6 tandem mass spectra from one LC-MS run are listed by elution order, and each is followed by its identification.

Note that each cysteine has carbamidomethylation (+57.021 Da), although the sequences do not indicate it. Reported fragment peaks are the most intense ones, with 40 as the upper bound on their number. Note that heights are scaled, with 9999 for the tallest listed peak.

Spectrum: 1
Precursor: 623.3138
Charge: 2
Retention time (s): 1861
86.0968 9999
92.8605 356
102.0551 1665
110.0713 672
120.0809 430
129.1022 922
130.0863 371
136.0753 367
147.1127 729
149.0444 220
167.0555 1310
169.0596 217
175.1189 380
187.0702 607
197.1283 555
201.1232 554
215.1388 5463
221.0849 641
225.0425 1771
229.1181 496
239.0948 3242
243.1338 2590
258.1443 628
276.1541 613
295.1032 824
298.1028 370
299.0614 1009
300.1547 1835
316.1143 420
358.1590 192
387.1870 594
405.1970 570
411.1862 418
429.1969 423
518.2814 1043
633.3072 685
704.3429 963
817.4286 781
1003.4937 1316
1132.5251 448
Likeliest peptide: LEGELADLEEK - 0.99
Backbone bonds with an ion: 10 of 10 | Order not shown by the fragments: none
Ions assigned:
| m/z | ion |
|---|---|
| 86.0968 | imm(L/I) |
| 102.0551 | imm(E) |
| 129.1022 | y1-18 |
| 130.0863 | y1-17 |
| 147.1127 | y1 |
| 169.0596 | int(EG-18) |
| 187.0702 | int(EG) |
| 201.1232 | int(DL-28) |
| 215.1388 | a2 |
| 229.1181 | int(DL) |
| 243.1338 | b2 |
| 258.1443 | y2-18 |
| 276.1541 | y2 |
| 298.1028 | int(EGE-18) |
| 300.1547 | b3 |
| 316.1143 | int(EGE) |
| 358.1590 | int(DLE) |
| 387.1870 | y3-18 |
| 405.1970 | y3 |
| 411.1862 | b4-18 |
| 429.1969 | b4 |
| 518.2814 | y4 |
| 633.3072 | y5 |
| 704.3429 | y6 |
| 817.4286 | y7 |
| 1003.4937 | y9 |
| 1132.5251 | y10 |

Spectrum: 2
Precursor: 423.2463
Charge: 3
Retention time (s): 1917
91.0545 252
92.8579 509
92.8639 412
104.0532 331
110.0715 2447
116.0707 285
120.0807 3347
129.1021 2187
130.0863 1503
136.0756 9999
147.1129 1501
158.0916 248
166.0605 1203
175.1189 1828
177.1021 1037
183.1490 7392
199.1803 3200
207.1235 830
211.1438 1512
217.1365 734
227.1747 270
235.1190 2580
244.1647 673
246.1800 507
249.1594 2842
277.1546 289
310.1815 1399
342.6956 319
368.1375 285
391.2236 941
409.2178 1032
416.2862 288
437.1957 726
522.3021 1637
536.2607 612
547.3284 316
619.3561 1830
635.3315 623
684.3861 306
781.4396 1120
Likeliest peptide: IYPLPHMAVVK - 0.99
Backbone bonds with an ion: 7 of 10 | Order not shown by the fragments: I1-Y2, P3-L4, A8-V9
Ions assigned:
| m/z | ion |
|---|---|
| 104.0532 | imm(M) |
| 110.0715 | imm(H) |
| 129.1021 | y1-18 |
| 130.0863 | y1-17 |
| 136.0756 | imm(Y) |
| 147.1129 | y1 |
| 246.1800 | y2 |
| 249.1594 | a2 |
| 277.1546 | b2 |
| 342.6956 | y6^2 |
| 391.2236 | y7^2 |
| 416.2862 | y4 |
| 437.1957 | int(PHMA) |
| 536.2607 | int(PHMAV) |
| 547.3284 | y5 |
| 635.3315 | int(PHMAVV) |
| 684.3861 | y6 |
| 781.4396 | y7 |

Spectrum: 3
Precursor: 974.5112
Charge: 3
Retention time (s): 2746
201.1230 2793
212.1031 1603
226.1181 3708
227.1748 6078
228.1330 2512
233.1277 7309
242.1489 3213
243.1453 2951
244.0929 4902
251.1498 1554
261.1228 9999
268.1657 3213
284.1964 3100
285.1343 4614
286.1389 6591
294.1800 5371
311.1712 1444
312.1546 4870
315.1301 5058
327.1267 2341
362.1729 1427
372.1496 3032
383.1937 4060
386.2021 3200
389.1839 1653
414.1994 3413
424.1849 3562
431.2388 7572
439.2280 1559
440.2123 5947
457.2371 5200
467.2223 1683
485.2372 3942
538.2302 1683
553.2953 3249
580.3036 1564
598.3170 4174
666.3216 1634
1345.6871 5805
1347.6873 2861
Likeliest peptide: AGADGLLIVTPYYNKPNQEGLYLHFK - 0.90
Backbone bonds with an ion: 7 of 25 | Order not shown by the fragments: A1-D4, I8-K15, P16-L23, F25-K26
Ions assigned:
| m/z | ion |
|---|---|
| 244.0929 | int(GAD) |
| 284.1964 | int(GLL) |
| 286.1389 | int(DGL) |
| 294.1800 | y2 |
| 315.1301 | b4 |
| 362.1729 | int(TPY) |
| 372.1496 | b5 |
| 424.1849 | int(PYY) |
| 431.2388 | y3 |
| 457.2371 | a6 |
| 467.2223 | b6-18 |
| 485.2372 | b6 |
| 538.2302 | int(PYYN) |
| 580.3036 | b7-18 |
| 598.3170 | b7 |
| 666.3216 | int(PYYNK) |
| 1345.6871 | y11 |

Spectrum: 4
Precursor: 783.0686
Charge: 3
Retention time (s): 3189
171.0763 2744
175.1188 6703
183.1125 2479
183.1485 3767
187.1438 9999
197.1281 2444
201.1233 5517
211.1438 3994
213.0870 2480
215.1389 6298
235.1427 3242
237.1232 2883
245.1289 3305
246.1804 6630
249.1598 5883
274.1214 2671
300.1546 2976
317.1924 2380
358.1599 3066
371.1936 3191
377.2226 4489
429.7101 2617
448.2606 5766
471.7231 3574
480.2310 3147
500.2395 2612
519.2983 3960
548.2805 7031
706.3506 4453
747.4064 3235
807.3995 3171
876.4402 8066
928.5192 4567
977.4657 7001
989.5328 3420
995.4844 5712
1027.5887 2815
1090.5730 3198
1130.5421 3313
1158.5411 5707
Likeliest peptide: RLYDTGTSTYVTLEDLAAMVK - 0.99
Backbone bonds with an ion: 13 of 20 | Order not shown by the fragments: R1-D4, T5-G6, S8-T9, D15-L16, V20-K21
Ions assigned:
| m/z | ion |
|---|---|
| 183.1125 | int(VT-18) |
| 187.1438 | int(TL-28) |
| 197.1281 | int(TL-18) |
| 201.1233 | int(VT) |
| 215.1389 | int(TL) |
| 246.1804 | y2 |
| 274.1214 | int(AAM) |
| 300.1546 | int(DLA) |
| 358.1599 | int(LED) |
| 371.1936 | int(DLAA) |
| 377.2226 | y3 |
| 448.2606 | y4 |
| 519.2983 | y5 |
| 548.2805 | b4 |
| 706.3506 | b6 |
| 747.4064 | y7 |
| 807.3995 | b7 |
| 876.4402 | y8 |
| 977.4657 | b9-18 |
| 989.5328 | y9 |
| 995.4844 | b9 |
| 1090.5730 | y10 |
| 1130.5421 | a10 |
| 1158.5411 | b10 |

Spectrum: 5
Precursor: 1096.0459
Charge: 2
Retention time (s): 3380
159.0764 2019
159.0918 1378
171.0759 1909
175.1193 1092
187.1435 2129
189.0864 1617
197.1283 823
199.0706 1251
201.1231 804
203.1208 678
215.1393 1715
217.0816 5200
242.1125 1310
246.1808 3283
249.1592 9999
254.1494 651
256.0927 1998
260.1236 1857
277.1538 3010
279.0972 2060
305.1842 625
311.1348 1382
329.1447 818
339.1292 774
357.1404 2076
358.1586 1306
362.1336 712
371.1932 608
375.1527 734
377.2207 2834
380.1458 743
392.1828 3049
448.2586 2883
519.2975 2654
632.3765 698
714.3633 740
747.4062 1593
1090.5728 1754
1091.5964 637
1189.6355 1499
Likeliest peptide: LYDTGTSTYVTLEDLAAMVK - 0.99
Backbone bonds with an ion: 10 of 19 | Order not shown by the fragments: L1-Y2, T4-Y9, T11-E13, V19-K20
Ions assigned:
| m/z | ion |
|---|---|
| 159.0764 | int(TG) |
| 171.0759 | int(TS-18) |
| 187.1435 | int(TL-28) |
| 189.0864 | int(TS) |
| 197.1283 | int(TL-18) |
| 199.0706 | int(DT-18) |
| 201.1231 | int(VT) |
| 215.1393 | int(TL) |
| 217.0816 | int(DT) |
| 242.1125 | int(TGT-18) |
| 246.1808 | y2 |
| 249.1592 | a2 |
| 260.1236 | int(TGT) |
| 277.1538 | b2 |
| 279.0972 | int(YD) |
| 358.1586 | int(LED) |
| 362.1336 | int(YDT-18) |
| 371.1932 | int(DLAA) |
| 375.1527 | int(DTGT) |
| 377.2207 | y3 |
| 380.1458 | int(YDT) |
| 392.1828 | b3 |
| 448.2586 | y4 |
| 519.2975 | y5 |
| 632.3765 | y6 |
| 747.4062 | y7 |
| 1090.5728 | y10 |
| 1189.6355 | y11 |

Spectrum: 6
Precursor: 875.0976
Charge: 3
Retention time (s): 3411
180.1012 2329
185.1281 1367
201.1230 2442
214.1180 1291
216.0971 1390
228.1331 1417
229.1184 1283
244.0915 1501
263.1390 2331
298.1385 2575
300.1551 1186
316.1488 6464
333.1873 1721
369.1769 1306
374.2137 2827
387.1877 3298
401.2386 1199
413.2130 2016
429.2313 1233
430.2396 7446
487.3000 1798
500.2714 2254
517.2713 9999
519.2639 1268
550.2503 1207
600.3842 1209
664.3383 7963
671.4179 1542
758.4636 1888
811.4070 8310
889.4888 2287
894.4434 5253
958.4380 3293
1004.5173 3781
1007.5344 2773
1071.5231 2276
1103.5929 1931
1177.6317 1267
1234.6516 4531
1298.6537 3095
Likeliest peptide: EAQNVAAMLTTFNEVDMSALIAQR - 0.90
Backbone bonds with an ion: 8 of 23 | Order not shown by the fragments: E1-E14, A22-R24
Ions assigned:
| m/z | ion |
|---|---|
| 374.2137 | y3 |
| 487.3000 | y4 |
| 600.3842 | y5 |
| 671.4179 | y6 |
| 758.4636 | y7 |
| 889.4888 | y8 |
| 1004.5173 | y9 |
| 1103.5929 | y10 |

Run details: Urea lysis with sonication, reduction/alkylation, two-step trypsin digestion, high-pH reverse-phase fractionation pooled into four fractions; nanoLC (EASY-nLC 1000) C18 gradient, NSI, Q Exactive Plus data-dependent MS/MS (top 20). Sample details: organism: bioreactor microbial community (Methylocystis, Pseudoxanthomonas, Meiothermus); treatment: methane with selenate as electron acceptor. Cleaved with trypsin. Recorded with HCD fragmentation (instrument: Q Exactive Plus).